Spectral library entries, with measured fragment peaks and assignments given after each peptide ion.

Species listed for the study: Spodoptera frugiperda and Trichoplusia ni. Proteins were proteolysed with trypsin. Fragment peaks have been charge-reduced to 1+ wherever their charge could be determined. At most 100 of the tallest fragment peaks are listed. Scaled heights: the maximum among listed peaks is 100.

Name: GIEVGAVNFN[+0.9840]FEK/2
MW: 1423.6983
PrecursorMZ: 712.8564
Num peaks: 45
120.081 2 F immonium
125.198 1
126.842 1
126.874 1
129.102 2 y1-H2O
130.086 2 y1-NH3
135.392 2
143.118 73 a2
147.113 4 y1
171.113 58 b2
175.119 2
178.208 5
183.113 10
201.123 16
228.135 8 VGA internal
235.108 4
238.255 3
253.853 2
258.146 4 y2-H2O
268.131 4 EVG-H2O internal
276.157 8 y2
286.142 3 EVG internal
300.156 52 b3
313.518 3
315.168 2
327.206 3 VGAV internal
339.166 8
355.611 2
357.177 4 EVGA internal
416.210 3
423.225 29 y3
438.237 4 b5-H2O
472.222 3
538.251 29 y4
685.323 25 y5
782.336 3 y6-NH3
799.367 45 y6
819.551 2
898.430 35 y7
969.465 19 y8
1025.516 13
1026.491 100 y9
1125.553 31 y10
1254.604 10 y11
1255.631 4
Est. probability: 99%

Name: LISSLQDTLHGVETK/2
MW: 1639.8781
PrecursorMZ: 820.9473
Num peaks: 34
127.014 4
129.103 6 y1-H2O
147.113 7 y1
147.390 5
147.397 16
176.756 4
183.150 5
185.094 5
199.180 47 a2
201.644 5
227.176 9 b2
248.160 6 y2
270.147 7
284.985 4
356.154 4
383.229 9 b4-H2O
418.699 6
454.225 9
533.293 21 y5
575.238 5
587.809 5
614.167 5
622.337 6
670.353 21 y6
674.287 6
699.360 5 y13-NH3²⁺
884.487 19 y8
975.786 5
999.505 34 y9
1110.551 8 y10-NH3
1127.582 35 y10
1240.675 7 y11
1327.697 6 y12
1414.722 100 y13
Est. probability: 99%

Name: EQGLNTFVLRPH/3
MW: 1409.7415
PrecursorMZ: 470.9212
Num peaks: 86
120.072 3
120.081 45 F immonium
129.066 30
129.102 27
130.087 2
134.227 2
136.076 24
141.102 2
143.119 19 GL-CO internal
147.076 3
147.113 10
156.077 5 y1
169.134 3
171.076 3
171.113 11 GL internal
175.119 3
181.134 3
185.165 21 VL-CO internal
188.103 4 NT-CO internal
195.077 10
198.086 2 NT-H2O internal
199.181 9
212.104 12
213.161 3 VL internal
216.098 10 NT internal
221.129 5 TF-CO internal
223.072 9
226.118 4
226.155 12
227.102 4
231.117 2
235.120 3 y2-H2O
240.099 26 b2-H2O
240.139 3
244.130 13
244.167 2
249.125 4 TF internal
249.158 4
253.131 19 y2
275.208 9
283.143 10
297.120 15 b3-H2O
299.137 3
311.199 3 y5²⁺
323.172 14
341.180 17
342.133 4
355.160 4
358.176 3
365.183 13
369.258 4
373.175 12
383.158 4
384.728 9 y6²⁺
385.262 3
401.166 37
409.228 16 y3
442.231 15
452.213 39
460.759 4
483.271 5 y8-H2O²⁺
489.260 11
492.277 5 y8²⁺
522.316 84 y4
571.322 5
577.334 4 y10²⁺
602.341 8
607.291 4
621.382 100 y5
626.296 4
648.385 4
663.318 3
664.366 5
730.400 34
768.454 72 y6
792.352 4
843.490 3
869.501 33 y7
901.529 5
959.349 3
966.522 31 y8-NH3
967.489 3
983.546 9 y8
984.537 4
1170.146 3
1182.531 6
Est. probability: 99%